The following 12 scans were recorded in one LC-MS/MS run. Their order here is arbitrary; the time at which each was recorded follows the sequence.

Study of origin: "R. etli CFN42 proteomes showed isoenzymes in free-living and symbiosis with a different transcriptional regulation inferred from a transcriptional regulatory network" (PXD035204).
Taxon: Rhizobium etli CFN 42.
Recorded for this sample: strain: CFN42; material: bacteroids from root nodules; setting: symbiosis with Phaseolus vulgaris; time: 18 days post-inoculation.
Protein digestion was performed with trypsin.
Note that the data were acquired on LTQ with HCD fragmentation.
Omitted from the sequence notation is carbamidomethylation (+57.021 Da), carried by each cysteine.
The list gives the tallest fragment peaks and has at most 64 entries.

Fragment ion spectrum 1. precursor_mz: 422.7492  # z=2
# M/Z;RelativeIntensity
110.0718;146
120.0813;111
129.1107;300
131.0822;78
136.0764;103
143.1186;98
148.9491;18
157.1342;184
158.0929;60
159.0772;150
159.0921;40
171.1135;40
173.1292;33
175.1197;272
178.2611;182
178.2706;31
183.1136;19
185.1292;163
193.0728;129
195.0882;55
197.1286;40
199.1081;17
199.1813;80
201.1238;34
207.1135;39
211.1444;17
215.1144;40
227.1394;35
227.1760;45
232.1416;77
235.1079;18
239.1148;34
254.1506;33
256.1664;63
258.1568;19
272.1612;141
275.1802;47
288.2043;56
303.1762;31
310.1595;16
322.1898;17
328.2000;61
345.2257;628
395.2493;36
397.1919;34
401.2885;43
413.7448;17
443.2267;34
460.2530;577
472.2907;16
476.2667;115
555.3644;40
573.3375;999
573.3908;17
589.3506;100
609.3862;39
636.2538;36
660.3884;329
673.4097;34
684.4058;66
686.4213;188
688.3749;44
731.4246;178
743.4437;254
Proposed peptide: TGILDLGR (confidence 99%)
Annotation: 131.0822 is a2, 143.1186 is int GI-CO, 158.0929 is y1-NH3, 159.0772 is b2, 171.1135 is int GI, 175.1197 is y1, 199.1813 is int IL-CO, 215.1144 is y2-NH3, 227.1760 is int IL, 232.1416 is y2, 254.1506 is b3-H2O, 272.1612 is b3, 328.2000 is y3-NH3, 345.2257 is y3, 413.7448 is precursor-H2O++, 443.2267 is y4-NH3, 460.2530 is y4, 573.3375 is y5, 686.4213 is y6, 743.4437 is y7
RT (min): 100.9

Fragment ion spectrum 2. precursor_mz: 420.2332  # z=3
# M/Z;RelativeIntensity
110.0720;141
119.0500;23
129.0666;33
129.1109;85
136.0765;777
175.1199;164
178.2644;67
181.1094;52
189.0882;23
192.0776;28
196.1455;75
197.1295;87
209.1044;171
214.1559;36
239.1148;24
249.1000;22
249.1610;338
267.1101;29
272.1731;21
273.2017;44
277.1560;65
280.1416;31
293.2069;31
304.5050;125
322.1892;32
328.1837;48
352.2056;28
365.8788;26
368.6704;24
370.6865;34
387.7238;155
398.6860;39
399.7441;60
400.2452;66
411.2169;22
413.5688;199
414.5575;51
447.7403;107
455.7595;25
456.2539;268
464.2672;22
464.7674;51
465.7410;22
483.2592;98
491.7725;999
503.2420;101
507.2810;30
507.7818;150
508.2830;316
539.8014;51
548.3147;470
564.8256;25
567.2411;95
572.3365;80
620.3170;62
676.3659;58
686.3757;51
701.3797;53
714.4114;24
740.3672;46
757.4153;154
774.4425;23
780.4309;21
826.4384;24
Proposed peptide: YLAHAQRPFR (confidence 99%)
Annotation: 110.0720 is Imm-H, 136.0765 is Imm-Y, 175.1199 is y1, 181.1094 is int AH-CO, 209.1044 is int AH, 249.1610 is a2, 277.1560 is b2, 280.1416 is int AHA, 304.5050 is y7+++, 322.1892 is y2, 328.1837 is y8+++, 352.2056 is y5++, 365.8788 is y9+++, 387.7238 is y6++, 414.5575 is precursor-NH3+++, 447.7403 is y7-NH3++, 456.2539 is y7++, 483.2592 is y8-NH3++, 491.7725 is y8++, 539.8014 is y9-NH3++, 548.3147 is y9++, 686.3757 is y5-NH3, 757.4153 is y6-NH3, 774.4425 is y6
RT (min): 38.4

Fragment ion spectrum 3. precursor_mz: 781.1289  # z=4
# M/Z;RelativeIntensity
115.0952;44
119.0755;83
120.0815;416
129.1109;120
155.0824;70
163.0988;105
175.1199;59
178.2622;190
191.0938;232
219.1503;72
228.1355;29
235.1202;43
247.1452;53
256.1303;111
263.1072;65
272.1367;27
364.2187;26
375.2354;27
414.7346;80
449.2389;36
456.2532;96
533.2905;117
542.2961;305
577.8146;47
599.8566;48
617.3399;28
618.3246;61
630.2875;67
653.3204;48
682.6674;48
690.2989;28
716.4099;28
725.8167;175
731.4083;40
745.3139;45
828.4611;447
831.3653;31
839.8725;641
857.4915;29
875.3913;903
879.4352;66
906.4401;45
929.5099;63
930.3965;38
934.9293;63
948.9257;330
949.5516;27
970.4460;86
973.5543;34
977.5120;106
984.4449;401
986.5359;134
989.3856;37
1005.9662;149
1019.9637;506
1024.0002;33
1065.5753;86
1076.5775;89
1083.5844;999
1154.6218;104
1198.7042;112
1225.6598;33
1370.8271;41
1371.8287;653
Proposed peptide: RDATADDEDRFSAIDAFAAPGTPLNESLR (confidence 99%)
Annotation: 120.0815 is Imm-F, 155.0824 is int PG, 175.1199 is y1, 228.1355 is int LN, 256.1303 is int PGT, 272.1367 is b2, 375.2354 is y3, 414.7346 is y7++, 456.2532 is y8-H2O++, 533.2905 is y10-H2O++, 542.2961 is y10++, 577.8146 is y11++, 618.3246 is y5, 630.2875 is b6, 690.2989 is b12++, 725.8167 is b13++, 731.4083 is y6, 745.3139 is b7, 828.4611 is y7, 831.3653 is b15-NH3++, 839.8725 is b15++, 875.3913 is b16++, 929.5099 is y8, 948.9257 is b17++, 984.4449 is b18++, 986.5359 is y9, 989.3856 is b9, 1019.9637 is b19++, 1065.5753 is y10-H2O, 1083.5844 is y10, 1154.6218 is y11, 1225.6598 is y12
RT (min): 148.5

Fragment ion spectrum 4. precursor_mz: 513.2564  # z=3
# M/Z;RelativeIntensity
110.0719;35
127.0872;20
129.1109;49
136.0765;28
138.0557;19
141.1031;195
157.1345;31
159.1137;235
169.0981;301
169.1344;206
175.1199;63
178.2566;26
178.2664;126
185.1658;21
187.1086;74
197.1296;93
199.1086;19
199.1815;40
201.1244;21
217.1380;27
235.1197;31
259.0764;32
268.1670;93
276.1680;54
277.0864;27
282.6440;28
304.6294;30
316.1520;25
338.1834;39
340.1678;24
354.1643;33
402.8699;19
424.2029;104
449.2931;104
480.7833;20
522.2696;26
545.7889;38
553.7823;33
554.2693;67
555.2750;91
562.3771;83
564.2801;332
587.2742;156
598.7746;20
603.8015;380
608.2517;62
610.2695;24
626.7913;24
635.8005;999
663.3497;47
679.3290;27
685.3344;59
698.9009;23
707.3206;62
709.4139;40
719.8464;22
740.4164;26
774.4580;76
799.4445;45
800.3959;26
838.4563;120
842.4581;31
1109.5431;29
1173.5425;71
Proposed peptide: APVPPEM(+15.99)HVPERY (confidence 99%)
Annotation: 110.0719 is Imm-H, 136.0765 is Imm-Y, 141.1031 is a2, 169.0981 is b2, 169.1344 is int PV-CO, 197.1296 is int PV, 259.0764 is int EM(+15.99)-H2O, 268.1670 is b3, 277.0864 is int EM(+15.99), 282.6440 is y4++, 338.1834 is y2, 424.2029 is y10+++, 555.2750 is y9-CH4SO++, 564.2801 is y4, 587.2742 is y9++, 603.8015 is y10-CH4SO++, 608.2517 is int PPEM(+15.99)H, 610.2695 is int PEM(+15.99)HV, 626.7913 is y10-H2O++, 635.8005 is y10++, 663.3497 is y5, 685.3344 is y11++, 707.3206 is int PPEM(+15.99)HV, 1109.5431 is y9-CH4SO, 1173.5425 is y9
RT (min): 60.0

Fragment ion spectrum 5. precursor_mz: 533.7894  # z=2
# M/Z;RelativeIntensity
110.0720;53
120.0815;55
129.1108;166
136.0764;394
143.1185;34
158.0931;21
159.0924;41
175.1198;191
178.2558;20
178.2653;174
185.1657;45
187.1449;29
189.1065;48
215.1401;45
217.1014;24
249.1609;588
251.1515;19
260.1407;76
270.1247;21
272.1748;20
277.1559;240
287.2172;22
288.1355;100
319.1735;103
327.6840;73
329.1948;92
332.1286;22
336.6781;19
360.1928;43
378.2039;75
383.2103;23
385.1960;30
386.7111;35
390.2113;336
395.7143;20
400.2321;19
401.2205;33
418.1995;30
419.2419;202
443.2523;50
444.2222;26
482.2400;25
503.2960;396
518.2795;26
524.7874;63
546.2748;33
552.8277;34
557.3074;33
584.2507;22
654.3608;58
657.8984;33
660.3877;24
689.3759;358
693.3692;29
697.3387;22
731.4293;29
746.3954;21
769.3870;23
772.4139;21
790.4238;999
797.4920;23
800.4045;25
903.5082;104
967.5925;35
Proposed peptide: YLTWLAGSR (confidence 99%)
Annotation: 136.0764 is Imm-Y, 158.0931 is y1-NH3, 159.0924 is Imm-W, 175.1198 is y1, 187.1449 is int LT-CO, 215.1401 is int LT, 249.1609 is a2, 260.1407 is int TW-CO, 270.1247 is int TW-H2O, 277.1559 is b2, 288.1355 is int TW, 319.1735 is y3, 336.6781 is y6-NH3++, 360.1928 is b3-H2O, 378.2039 is b3, 383.2103 is int LTW-H2O, 386.7111 is y7-H2O++, 390.2113 is y4, 395.7143 is y7++, 401.2205 is int LTW, 443.2523 is y8-H2O++, 503.2960 is y5, 524.7874 is precursor-H2O++, 546.2748 is b4-H2O, 689.3759 is y6, 772.4139 is y7-H2O, 790.4238 is y7, 903.5082 is y8
RT (min): 112.1

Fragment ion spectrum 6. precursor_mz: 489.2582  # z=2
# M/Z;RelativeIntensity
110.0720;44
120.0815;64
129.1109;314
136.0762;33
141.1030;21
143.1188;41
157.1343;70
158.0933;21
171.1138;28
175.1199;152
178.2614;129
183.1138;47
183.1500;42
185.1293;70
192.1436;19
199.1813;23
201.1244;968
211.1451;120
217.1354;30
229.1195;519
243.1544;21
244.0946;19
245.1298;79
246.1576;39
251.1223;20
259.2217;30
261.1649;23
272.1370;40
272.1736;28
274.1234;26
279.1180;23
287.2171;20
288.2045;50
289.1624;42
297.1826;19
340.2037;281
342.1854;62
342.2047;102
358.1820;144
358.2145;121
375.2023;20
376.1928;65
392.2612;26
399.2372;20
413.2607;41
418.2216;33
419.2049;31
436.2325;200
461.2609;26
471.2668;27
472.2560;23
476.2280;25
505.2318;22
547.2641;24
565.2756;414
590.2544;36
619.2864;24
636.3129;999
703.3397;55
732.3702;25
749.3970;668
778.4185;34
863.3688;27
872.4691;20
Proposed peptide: DLLAEFNR (confidence 99%)
Annotation: 120.0815 is Imm-F, 157.1343 is int LA-CO, 158.0933 is y1-NH3, 175.1199 is y1, 185.1293 is int LA, 201.1244 is a2, 229.1195 is b2, 272.1370 is y2-NH3, 289.1624 is y2, 342.2047 is b3, 375.2023 is y6++, 418.2216 is y3-H2O, 419.2049 is y3-NH3, 436.2325 is y3, 547.2641 is y4-H2O, 565.2756 is y4, 619.2864 is y5-NH3, 636.3129 is y5, 732.3702 is y6-NH3, 749.3970 is y6
RT (min): 125.2

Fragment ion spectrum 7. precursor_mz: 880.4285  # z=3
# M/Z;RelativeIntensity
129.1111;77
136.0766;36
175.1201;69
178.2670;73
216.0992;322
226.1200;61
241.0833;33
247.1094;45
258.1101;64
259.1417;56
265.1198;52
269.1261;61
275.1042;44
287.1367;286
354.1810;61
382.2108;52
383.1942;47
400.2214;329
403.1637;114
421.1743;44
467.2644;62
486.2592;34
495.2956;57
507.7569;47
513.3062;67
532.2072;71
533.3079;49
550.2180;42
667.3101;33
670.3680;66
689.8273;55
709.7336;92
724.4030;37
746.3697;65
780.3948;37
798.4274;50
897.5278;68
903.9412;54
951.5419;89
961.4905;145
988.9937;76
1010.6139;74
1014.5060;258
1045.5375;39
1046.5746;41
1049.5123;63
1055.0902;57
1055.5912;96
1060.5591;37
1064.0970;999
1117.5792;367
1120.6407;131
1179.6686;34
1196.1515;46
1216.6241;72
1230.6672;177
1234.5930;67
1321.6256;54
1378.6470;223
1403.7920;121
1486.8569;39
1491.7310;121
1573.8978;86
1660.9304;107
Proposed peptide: EYQELGIDTVIGSGYPHLEEAYR (confidence 99%)
Annotation: 136.0766 is Imm-Y, 175.1201 is y1, 265.1198 is a2, 275.1042 is b2-H2O, 403.1637 is b3-H2O, 421.1743 is b3, 507.7569 is y8++, 532.2072 is b4-H2O, 550.2180 is b4, 667.3101 is y5, 689.8273 is y12++, 746.3697 is y13++, 780.3948 is y6, 903.9412 is y16++, 988.9937 is y18++, 1014.5060 is y8, 1045.5375 is y19++, 1234.5930 is y10, 1321.6256 is y11, 1378.6470 is y12, 1491.7310 is y13
RT (min): 155.2

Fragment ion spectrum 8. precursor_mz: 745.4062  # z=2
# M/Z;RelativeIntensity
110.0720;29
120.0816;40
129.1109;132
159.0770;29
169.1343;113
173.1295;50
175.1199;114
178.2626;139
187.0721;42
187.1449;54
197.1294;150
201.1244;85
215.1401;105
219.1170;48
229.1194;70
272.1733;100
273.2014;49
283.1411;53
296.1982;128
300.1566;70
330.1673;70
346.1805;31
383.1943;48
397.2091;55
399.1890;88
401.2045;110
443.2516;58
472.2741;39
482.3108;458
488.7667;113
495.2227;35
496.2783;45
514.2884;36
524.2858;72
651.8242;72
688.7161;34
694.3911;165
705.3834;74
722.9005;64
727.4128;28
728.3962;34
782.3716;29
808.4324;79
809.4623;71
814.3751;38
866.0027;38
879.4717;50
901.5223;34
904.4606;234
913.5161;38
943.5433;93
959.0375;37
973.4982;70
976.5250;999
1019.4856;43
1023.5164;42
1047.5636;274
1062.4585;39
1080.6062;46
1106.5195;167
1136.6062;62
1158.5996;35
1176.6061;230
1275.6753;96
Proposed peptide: ITVEAPANPDPLPR (confidence 99%)
Annotation: 173.1295 is int TV-CO, 175.1199 is y1, 187.1449 is a2, 197.1294 is b2-H2O, 201.1244 is int TV, 215.1401 is b2, 229.1194 is int VE, 272.1733 is y2, 283.1411 is int PAN, 296.1982 is b3-H2O, 300.1566 is int VEA, 330.1673 is int TVE, 397.2091 is int VEAP, 401.2045 is int TVEA, 443.2516 is b4, 482.3108 is y4, 488.7667 is y9++, 495.2227 is int PANPD, 496.2783 is b5-H2O, 514.2884 is b5, 524.2858 is y10++, 694.3911 is y6, 808.4324 is y7, 879.4717 is y8, 976.5250 is y9, 1047.5636 is y10, 1158.5996 is y11-H2O, 1176.6061 is y11, 1275.6753 is y12
RT (min): 107.2

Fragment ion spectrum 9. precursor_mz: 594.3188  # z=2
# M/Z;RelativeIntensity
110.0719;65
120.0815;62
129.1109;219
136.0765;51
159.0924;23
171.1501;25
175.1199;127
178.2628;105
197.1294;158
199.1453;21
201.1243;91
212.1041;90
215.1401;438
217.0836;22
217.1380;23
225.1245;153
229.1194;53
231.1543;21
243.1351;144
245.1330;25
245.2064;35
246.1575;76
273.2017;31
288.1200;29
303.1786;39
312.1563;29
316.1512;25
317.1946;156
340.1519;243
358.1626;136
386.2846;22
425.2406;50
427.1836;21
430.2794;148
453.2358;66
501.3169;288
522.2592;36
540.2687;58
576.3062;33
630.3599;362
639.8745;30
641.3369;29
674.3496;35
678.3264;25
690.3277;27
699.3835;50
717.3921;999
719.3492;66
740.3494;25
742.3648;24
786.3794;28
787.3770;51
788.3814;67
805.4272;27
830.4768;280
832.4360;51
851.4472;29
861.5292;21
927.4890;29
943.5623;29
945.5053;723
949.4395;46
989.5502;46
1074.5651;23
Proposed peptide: ELDLSEALAAR (confidence 99%)
Annotation: 175.1199 is y1, 201.1243 is int LS, 215.1401 is a2, 217.0836 is int SE, 225.1245 is b2-H2O, 229.1194 is int LD, 243.1351 is b2, 246.1575 is y2, 288.1200 is int SEA, 316.1512 is int DLS, 317.1946 is y3, 340.1519 is b3-H2O, 358.1626 is b3, 430.2794 is y4, 453.2358 is b4-H2O, 501.3169 is y5, 540.2687 is b5-H2O, 630.3599 is y6, 699.3835 is y7-H2O, 717.3921 is y7, 740.3494 is b7-H2O, 830.4768 is y8, 927.4890 is y9-H2O, 945.5053 is y9
RT (min): 137.8

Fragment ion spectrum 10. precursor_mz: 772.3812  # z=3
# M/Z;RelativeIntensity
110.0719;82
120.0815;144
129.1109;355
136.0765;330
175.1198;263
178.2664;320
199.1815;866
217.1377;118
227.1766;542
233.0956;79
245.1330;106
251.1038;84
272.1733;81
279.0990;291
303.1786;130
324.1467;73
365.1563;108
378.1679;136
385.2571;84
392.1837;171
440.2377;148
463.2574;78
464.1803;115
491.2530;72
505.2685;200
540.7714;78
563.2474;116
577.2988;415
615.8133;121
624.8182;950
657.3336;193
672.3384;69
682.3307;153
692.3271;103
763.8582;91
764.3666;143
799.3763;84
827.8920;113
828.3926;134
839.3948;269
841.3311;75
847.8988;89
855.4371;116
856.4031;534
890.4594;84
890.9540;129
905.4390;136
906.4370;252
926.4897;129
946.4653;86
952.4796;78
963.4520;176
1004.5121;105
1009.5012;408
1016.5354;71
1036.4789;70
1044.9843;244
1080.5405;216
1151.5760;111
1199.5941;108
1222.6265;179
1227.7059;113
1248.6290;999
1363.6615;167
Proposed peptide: IIYDVGGAYDPAAGIFDHHQR (confidence 99%)
Annotation: 110.0719 is Imm-H, 120.0815 is Imm-F, 136.0765 is Imm-Y, 175.1198 is y1, 199.1815 is a2, 227.1766 is b2, 251.1038 is int YD-CO, 279.0990 is int YD, 303.1786 is y2, 378.1679 is int YDV, 392.1837 is int IYD, 440.2377 is y3, 491.2530 is int IYDV, 505.2685 is b4, 540.7714 is y9++, 577.2988 is y4, 615.8133 is y11-H2O++, 624.8182 is y11++, 682.3307 is y12++, 692.3271 is y5, 763.8582 is y13++, 764.3666 is y13++ isotope, 799.3763 is y14++, 827.8920 is y15++, 828.3926 is y15++ isotope, 839.3948 is y6, 847.8988 is y16-NH3++, 856.4031 is y16++, 952.4796 is b9, 963.4520 is y18++, 1009.5012 is y8, 1036.4789 is y19-NH3++, 1044.9843 is y19++, 1080.5405 is y9, 1151.5760 is y10, 1248.6290 is y11, 1363.6615 is b14
RT (min): 129.5

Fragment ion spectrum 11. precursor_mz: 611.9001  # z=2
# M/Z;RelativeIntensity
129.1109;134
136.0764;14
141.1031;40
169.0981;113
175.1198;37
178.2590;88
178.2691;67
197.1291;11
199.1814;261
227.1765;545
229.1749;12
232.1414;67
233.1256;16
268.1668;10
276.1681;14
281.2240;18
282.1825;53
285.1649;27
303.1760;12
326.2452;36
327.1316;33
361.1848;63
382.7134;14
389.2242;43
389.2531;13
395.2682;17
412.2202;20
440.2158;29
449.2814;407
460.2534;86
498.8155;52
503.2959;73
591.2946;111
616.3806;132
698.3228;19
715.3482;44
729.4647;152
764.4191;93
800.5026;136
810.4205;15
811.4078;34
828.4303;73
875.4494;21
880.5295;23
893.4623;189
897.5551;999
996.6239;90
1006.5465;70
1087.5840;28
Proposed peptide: LLVPAIINLTR (confidence 99%)
Annotation: 141.1031 is int PA-CO, 169.0981 is int PA, 175.1198 is y1, 197.1291 is int VP, 199.1814 is a2, 227.1765 is b2, 268.1668 is int VPA, 276.1681 is y2, 282.1825 is int PAI, 326.2452 is b3, 389.2531 is y3, 395.2682 is int PAII, 449.2814 is y8++, 498.8155 is y9++, 503.2959 is y4, 616.3806 is y5, 729.4647 is y6, 800.5026 is y7, 880.5295 is y8-NH3, 897.5551 is y8, 996.6239 is y9
RT (min): 162.0

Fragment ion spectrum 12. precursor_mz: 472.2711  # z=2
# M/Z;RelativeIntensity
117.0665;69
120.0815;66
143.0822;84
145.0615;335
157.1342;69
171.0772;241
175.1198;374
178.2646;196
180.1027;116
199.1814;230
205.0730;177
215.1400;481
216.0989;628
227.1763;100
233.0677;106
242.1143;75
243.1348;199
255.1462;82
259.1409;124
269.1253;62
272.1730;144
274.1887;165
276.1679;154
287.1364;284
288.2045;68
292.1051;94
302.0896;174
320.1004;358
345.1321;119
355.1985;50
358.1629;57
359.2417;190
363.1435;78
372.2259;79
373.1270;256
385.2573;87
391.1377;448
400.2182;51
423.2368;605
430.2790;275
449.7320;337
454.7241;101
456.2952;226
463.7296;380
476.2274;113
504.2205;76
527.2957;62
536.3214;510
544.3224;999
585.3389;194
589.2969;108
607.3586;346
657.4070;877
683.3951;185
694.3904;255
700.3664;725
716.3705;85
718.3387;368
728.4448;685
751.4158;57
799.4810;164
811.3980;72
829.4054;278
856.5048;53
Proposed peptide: SGAALNAALR (confidence 99%)
Annotation: 117.0665 is a2, 145.0615 is b2, 175.1198 is y1, 216.0989 is b3, 259.1409 is a4, 269.1253 is b4-H2O, 287.1364 is b4, 288.2045 is y2, 359.2417 is y3, 372.2259 is a5, 400.2182 is b5, 430.2790 is y4, 527.2957 is y5-NH3, 544.3224 is y5, 657.4070 is y6, 728.4448 is y7, 751.4158 is b9-H2O, 799.4810 is y8, 856.5048 is y9
RT (min): 57.1